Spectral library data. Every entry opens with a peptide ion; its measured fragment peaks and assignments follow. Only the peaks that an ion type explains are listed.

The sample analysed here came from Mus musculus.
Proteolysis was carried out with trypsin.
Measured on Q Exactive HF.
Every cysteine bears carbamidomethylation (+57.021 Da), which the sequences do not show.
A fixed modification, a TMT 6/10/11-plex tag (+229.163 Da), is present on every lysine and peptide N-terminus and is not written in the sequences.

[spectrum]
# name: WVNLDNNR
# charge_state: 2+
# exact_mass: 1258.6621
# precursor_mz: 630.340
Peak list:
112.087:8 imm(R-NH3)
158.093:16 y1-NH3
159.092:3 imm(W)
175.119:42 y1
230.171:100 intact tag
272.136:8 y2-NH3
289.162:4 y2
386.179:11 y3-NH3
388.255:9 a1
403.205:48 y3
416.250:18 b1
487.323:4 a2
501.206:4 y4-NH3
515.317:8 b2
518.233:9 y4
601.370:3 a3
714.452:3 a4
742.446:4 b4
844.427:3 y7
857.472:6 b5
How sure: 0.99

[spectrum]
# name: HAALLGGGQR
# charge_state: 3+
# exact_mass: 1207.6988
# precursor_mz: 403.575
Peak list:
101.072:6 imm(Q)
110.072:13 imm(H)
112.088:6 imm(R-NH3)
115.051:5 int(GG)
158.093:12 y1-NH3
172.072:4 int(GGG)
175.119:28 y1
184.118:17 b1^2
186.088:13 int(GQ)
219.637:33 b2^2
230.171:42 intact tag
243.109:4 int(GGQ)
255.156:14 b3^2
286.152:6 y2-NH3
300.131:5 int(GGGQ)
303.178:3 y2
339.235:14 a1
343.173:5 y3-NH3
360.199:4 y3
367.230:84 b1
400.195:6 y4-NH3
410.272:10 a2
417.221:14 y4
438.267:92 b2
457.216:11 y5-NH3
474.243:84 y5
481.310:12 a3
509.305:100 b3
570.299:4 y6-NH3
587.327:30 y6
594.393:7 a4
622.389:14 b4
700.412:5 y7
How sure: 0.99

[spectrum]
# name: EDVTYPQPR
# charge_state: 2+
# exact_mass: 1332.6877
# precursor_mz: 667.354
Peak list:
101.072:8 imm(Q)
112.087:10 imm(R-NH3)
136.076:45 imm(Y)
158.093:13 y1-NH3
175.119:24 y1
198.124:9 int(PQ-CO)
226.119:36 int(PQ)
230.171:100 intact tag
254.161:2 y2-H2O
255.146:85 y2-NH3
272.172:30 y2
298.139:4 int(DVT-H2O)
316.150:4 int(DVT)
323.171:3 int(PQP)
331.219:17 a1
359.214:21 b1
383.205:2 y3-NH3
389.181:4 int(YPQ)
474.241:82 b2
480.257:21 y4-NH3
497.284:32 y4
545.316:7 a3
573.309:30 b3
643.320:5 y5-NH3
646.363:7 a4
656.347:32 b4-H2O
660.347:13 y5
674.358:68 b4
761.394:14 y6
809.427:22 a5
819.411:16 b5-H2O
837.421:47 b5
842.451:2 y7-H2O
860.465:54 y7
958.467:2 y8-NH3
975.492:19 y8
1034.533:3 a7
1062.529:5 b7
How sure: 0.99

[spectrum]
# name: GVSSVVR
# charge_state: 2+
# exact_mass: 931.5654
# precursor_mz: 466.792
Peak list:
112.088:4 imm(R-NH3)
157.109:2 y1-H2O
158.093:17 y1-NH3
175.119:68 y1
230.171:100 intact tag
256.130:3 int(VSS-H2O)
257.161:13 y2-NH3
274.140:2 int(VSS)
274.188:3 y2
287.193:7 b1
358.266:3 a2
386.262:10 b2
455.280:2 b3-H2O
460.288:2 y4
473.295:15 b3
532.331:8 a4
542.314:15 b4-H2O
547.323:3 y5
560.326:53 b4
631.399:17 a5
641.385:3 b5-H2O
659.396:22 b5
758.468:3 b6
How sure: 0.98